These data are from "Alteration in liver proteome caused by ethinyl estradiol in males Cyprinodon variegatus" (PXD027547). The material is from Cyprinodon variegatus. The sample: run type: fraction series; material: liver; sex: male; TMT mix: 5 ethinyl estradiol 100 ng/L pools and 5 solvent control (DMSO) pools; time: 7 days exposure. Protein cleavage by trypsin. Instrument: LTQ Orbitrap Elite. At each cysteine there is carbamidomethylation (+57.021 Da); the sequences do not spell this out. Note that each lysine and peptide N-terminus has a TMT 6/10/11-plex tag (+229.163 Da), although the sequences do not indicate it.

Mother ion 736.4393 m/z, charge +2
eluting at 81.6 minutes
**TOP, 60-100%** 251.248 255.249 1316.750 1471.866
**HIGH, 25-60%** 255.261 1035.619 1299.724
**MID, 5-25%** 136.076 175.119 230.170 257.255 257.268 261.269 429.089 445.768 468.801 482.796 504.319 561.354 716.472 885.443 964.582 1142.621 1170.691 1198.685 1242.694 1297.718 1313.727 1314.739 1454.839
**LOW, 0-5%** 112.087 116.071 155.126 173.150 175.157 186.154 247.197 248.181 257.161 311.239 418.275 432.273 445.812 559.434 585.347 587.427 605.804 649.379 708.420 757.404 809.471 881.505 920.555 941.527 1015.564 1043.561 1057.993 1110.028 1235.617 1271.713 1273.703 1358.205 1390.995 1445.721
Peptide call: KEFTAYVR (highly likely)
Modified residues: only the fixed ones | Bonds covered: 6 of 7 | Source protein: Heme binding protein 2 (A0A3Q2G4X8) | Residues: 124-131 | Protein's organism: Cyprinodon variegatus | Precursor neutral mass: 1470.864 Da
Matched peaks: 1471.866: precursor, 1035.619: b5, 230.170: cleaved tag, 175.119: y1, 1170.691: a6, 482.796: b4²⁺, 136.076: imm. Y, 1198.685: b6, 716.472: b2, 964.582: b4, 885.443: y7, 587.427: b1, 257.161: y2-NH3, 559.434: a1, 112.087: imm. R-NH3, 649.379: b7²⁺